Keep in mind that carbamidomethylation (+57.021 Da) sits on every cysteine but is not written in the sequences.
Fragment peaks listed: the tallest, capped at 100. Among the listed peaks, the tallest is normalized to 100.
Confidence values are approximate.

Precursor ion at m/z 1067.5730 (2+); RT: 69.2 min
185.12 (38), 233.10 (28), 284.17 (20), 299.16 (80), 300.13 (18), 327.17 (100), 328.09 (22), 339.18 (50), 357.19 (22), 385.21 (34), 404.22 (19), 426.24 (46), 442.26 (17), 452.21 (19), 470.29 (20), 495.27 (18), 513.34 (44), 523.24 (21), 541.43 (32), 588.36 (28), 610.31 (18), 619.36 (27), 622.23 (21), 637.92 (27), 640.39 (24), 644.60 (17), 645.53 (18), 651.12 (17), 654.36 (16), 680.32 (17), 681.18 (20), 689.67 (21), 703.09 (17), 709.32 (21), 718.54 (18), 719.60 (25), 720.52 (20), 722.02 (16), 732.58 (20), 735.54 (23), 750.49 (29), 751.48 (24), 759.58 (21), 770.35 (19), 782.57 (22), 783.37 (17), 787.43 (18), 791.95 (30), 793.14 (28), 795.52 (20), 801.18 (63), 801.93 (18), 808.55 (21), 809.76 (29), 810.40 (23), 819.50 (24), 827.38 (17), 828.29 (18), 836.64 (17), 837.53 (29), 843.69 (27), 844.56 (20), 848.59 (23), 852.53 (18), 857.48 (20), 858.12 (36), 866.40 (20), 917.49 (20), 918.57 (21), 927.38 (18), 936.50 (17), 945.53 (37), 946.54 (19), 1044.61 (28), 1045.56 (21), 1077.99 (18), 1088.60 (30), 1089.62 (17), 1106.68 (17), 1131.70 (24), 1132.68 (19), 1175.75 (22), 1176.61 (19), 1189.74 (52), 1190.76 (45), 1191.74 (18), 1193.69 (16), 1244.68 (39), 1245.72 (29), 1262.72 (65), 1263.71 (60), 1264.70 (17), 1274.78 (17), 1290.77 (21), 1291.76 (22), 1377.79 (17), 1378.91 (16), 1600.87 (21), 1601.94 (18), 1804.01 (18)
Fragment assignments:
233.10  y(2)
1189.74  y(12)
327.17  b(2)
426.24  b(3)
513.34  b(4)
610.31  b(5)
709.32  b(6)
808.55  b(7)
945.53  b(8)
1044.61  b(9)
1131.70  b(10)
1262.72  b(11)
759.58  b(14)²⁺
495.27  b(4)-H2O
1244.68  b(11)-H2O
1600.87  b(15)-H2O
299.16  a(2)
917.49  a(8)
946.54  b(8)+i
1045.56  b(9)+i
1132.68  b(10)+i
1190.76  y(12)+i
1245.72  b(11)-H2O+i
1263.71  b(11)+i
1601.94  b(15)-H2O+i
Ranking:
#1 YYVSPVVHVSMPTGTLAVIT	confident, 99%
Modified residues: none | Explained intensity: 35% | Protein: RNA editing complex protein MP63 (Tb10.6k15.2310, Q38AE3) | Location: 568-587 | Stretches of unproven order: P12-G14, T15-V18, I19-T20

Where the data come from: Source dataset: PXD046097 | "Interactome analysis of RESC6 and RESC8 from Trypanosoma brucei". The sample originates from Trypanosoma brucei. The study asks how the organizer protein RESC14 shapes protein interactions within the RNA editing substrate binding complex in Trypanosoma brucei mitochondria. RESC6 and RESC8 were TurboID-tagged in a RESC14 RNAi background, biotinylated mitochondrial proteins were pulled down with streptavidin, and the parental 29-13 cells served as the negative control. Recorded for this sample: strain: procyclic form 29-13; material: mitochondrial extract; extract: streptavidin pulldown of biotinylated proteins; genotype: RESC8-TurboID, RESC14 RNAi. The digest was prepared with trypsin. Fragmentation was carried out by HCD, with Orbitrap Fusion Lumos as the instrument. Low-resolution MS/MS; allow 0.5 m/z on fragment masses.